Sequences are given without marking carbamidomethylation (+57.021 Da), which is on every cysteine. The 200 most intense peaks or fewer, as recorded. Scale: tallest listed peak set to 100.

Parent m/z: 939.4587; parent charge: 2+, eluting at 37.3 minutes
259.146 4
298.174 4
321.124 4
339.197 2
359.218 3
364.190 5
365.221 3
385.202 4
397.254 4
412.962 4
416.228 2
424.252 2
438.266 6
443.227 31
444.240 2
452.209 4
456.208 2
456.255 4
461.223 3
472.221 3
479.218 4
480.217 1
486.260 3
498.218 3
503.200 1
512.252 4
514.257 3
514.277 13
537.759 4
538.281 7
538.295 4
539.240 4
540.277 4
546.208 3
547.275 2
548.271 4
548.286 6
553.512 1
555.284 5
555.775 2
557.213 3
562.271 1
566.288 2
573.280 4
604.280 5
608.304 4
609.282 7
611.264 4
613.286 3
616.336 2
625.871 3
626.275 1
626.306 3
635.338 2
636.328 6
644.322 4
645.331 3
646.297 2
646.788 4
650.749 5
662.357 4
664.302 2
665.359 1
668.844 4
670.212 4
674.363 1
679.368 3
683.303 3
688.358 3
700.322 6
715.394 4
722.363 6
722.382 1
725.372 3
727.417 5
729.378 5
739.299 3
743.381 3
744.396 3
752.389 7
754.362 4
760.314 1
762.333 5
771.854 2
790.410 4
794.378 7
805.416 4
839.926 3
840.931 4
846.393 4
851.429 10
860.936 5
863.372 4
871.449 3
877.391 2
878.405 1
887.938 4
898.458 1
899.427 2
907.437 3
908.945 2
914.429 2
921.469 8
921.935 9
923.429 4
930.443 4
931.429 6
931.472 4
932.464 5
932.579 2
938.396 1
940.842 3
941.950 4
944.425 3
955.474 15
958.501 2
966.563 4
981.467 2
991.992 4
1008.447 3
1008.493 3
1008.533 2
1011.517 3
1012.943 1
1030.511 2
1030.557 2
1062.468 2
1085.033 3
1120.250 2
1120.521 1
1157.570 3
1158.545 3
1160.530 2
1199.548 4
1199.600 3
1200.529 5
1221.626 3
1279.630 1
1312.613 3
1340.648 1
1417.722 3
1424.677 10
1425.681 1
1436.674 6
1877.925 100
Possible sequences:
1) LTTSYLDEGPTWAPNGR [likely]
Measured neutral mass: 1876.903 Da
Peaks accounted for: 443.227 y4, 514.277 y5, 898.458 y8, 955.474 y9, 1199.548 y11, 1312.613 y12, 566.288 b5, 679.368 b6, 794.378 b7, 923.429 b8, 298.174 b3-H2O, 385.202 b4-H2O, 548.271 b5-H2O, 1160.530 b11-H2O, 930.443 parent-H2O 2+

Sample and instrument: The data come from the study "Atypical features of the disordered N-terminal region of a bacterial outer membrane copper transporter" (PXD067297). This one is from Caulobacter vibrioides NA1000. The sample: strain: NA1000; medium: PYE. The protease used was trypsin. Spectrometer: timsTOF Pro.